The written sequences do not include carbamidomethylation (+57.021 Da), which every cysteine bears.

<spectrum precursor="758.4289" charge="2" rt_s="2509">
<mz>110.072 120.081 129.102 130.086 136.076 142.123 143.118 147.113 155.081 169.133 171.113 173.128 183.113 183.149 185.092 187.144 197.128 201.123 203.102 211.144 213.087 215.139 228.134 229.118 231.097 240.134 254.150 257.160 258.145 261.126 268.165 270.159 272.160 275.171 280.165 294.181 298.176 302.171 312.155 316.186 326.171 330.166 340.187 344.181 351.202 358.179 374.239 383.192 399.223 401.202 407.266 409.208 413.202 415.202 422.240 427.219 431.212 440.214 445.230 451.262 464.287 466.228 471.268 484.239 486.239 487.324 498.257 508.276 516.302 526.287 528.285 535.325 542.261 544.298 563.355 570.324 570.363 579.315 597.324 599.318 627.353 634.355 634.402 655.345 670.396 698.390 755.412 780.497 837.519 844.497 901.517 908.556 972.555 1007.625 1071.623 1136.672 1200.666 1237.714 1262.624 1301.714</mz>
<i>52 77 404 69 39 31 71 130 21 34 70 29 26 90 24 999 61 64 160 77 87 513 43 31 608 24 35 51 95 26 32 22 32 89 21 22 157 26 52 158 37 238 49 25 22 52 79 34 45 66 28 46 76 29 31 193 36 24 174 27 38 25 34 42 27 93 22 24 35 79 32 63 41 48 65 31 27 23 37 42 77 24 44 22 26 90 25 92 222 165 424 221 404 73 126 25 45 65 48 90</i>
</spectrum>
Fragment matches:
129.10  y1-H2O
130.09  y1-NH3
143.12  internal-VA-CO
147.11  y1
155.08  internal-GP
171.11  internal-VA
183.15  internal-PL-CO
187.14  a2
197.13  b2-H2O
201.12  internal-EV-CO
203.10  internal-TE-CO
211.14  internal-PL
213.09  internal-TE-H2O
215.14  b2
228.13  internal-VQ
229.12  internal-EV
231.10  internal-TE
257.16  y2-H2O
258.15  y2-NH3
261.13  internal-LM[+15.9949]
268.17  internal-GPL
275.17  y2
298.18  b3-H2O
312.16  internal-TEV-H2O
316.19  b3
326.17  internal-ITE-H2O
330.17  internal-TEV
344.18  internal-ITE
358.18  internal-PLM[+15.9949]
374.24  y3
401.20  internal-TEVA
415.20  internal-GPLM[+15.9949]
427.22  b4-H2O
445.23  b4
451.26  y8 2+
487.32  y4
516.30  a5
526.29  b5-H2O
544.30  b5
570.36  y5-CH4SO
597.32  b6-H2O
634.36  y5
698.39  internal-PLM[+15.9949]LVQ
780.50  y7-CH4SO
837.52  y8-CH4SO
844.50  y7
901.52  y8
908.56  y9-CH4SO
972.56  y9
1007.63  y10-CH4SO
1071.62  y10
1136.67  y11-CH4SO
1200.67  y11
1237.71  y12-CH4SO
1301.71  y12
Candidates, best first:
  TITEVAGPLM[+15.9949]LVQK, probability 0.99
Modified residues: oxidation on M10 | Error: +3.6 ppm | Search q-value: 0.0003 | Taxon: Acetivibrio thermocellus | Stretches of unproven order: T1-I2, P8-L9

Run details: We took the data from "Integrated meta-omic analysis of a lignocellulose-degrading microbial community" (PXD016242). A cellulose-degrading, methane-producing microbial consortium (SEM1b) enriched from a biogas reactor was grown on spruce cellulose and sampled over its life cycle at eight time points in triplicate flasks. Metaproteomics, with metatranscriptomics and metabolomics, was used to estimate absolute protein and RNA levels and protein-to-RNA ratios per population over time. Experimental condition: organism: SEM1b microbial consortium (Ruminiclostridium thermocellum, Coprothermobacter proteolyticus, Methanothermobacter thermautotrophicus and others); material: cells from culture; medium: spruce cellulose medium; time: 23 h. The proteins had been digested by trypsin. Setup: Q Exactive, HCD.